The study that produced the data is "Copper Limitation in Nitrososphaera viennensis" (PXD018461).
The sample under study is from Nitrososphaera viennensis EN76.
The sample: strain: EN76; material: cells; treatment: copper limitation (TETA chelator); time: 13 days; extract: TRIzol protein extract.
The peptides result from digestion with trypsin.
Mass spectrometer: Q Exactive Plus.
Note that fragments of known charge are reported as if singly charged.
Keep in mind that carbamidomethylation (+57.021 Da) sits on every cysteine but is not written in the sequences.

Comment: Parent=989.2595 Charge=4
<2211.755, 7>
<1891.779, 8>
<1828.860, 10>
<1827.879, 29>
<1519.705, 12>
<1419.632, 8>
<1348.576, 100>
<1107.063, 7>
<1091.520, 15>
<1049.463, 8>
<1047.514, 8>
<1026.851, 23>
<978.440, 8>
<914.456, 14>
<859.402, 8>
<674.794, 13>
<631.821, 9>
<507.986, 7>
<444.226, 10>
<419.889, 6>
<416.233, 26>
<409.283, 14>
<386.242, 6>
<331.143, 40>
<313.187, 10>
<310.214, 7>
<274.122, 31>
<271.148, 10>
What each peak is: {"1049.463": "y8", "1348.576": "y11", "674.794": "y11++", "1419.632": "y12", "1827.879": "y16", "914.456": "y16++", "1107.063": "y20++", "274.122": "b3", "331.143": "b4", "444.226": "b5", "416.233": "a5", "310.214": "internal-IPV", "313.187": "internal-AAGI", "386.242": "internal-LGSK", "409.283": "internal-PVIV"}
Possible peptides:
#1 MAAGIDDTPVTSVLSVALGSKIPVIVAPAMHEAMYENR | toss-up